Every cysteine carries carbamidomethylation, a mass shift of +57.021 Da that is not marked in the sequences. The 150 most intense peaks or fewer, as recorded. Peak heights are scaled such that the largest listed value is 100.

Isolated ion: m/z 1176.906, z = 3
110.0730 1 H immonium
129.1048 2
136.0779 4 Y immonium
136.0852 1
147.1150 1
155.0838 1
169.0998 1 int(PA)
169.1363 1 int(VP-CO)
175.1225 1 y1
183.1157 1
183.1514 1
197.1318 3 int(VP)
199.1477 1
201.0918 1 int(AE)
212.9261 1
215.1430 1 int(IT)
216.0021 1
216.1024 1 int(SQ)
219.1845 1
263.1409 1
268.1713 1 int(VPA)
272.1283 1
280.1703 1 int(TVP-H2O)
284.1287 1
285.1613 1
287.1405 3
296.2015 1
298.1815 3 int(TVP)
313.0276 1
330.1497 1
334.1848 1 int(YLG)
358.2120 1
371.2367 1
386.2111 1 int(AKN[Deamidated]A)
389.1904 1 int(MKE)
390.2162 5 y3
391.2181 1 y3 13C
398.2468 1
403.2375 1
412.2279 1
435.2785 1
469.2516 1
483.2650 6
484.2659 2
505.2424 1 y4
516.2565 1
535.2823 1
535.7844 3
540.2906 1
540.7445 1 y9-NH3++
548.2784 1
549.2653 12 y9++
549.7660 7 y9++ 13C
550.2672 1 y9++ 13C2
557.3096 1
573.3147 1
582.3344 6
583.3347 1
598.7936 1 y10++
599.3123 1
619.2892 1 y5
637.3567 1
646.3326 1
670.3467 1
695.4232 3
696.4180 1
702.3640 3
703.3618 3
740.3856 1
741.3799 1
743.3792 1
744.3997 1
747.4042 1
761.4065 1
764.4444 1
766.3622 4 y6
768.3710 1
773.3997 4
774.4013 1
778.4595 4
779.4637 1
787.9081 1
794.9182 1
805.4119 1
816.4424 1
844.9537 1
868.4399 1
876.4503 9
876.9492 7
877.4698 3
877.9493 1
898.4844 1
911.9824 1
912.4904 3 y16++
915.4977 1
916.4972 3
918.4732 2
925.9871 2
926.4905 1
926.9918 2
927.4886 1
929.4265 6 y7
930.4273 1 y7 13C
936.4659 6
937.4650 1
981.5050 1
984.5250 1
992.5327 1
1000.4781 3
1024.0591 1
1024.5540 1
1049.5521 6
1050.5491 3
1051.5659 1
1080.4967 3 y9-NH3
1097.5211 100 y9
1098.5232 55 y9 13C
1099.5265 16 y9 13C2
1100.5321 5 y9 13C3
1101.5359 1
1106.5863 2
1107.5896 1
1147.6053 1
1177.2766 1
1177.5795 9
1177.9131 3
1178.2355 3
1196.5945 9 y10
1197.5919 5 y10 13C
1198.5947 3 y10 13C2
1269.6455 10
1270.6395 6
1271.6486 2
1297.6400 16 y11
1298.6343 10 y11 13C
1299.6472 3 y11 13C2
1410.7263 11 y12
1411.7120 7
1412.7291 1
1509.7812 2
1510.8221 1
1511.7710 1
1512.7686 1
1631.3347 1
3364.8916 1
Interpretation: MKMKETAENYLGHTAKN[Deamidated]AVITVPAYFNDSQR
Reliability: 40%
Next best: MKMKETAEN[Deamidated]YLGHTAKNAVITVPAYFNDSQR [25%]; MKMKETAENYLGHTAKNAVITVPAYFNDSQR picked at isotope +1 [25%]
From protein: Stress-70 protein, mitochondrial (HSPA9, P38646) | Organism: Homo sapiens | Measured neutral mass: 3527.696 Da

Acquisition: The sample was sourced from Homo sapiens. Fragmentation used: HCD.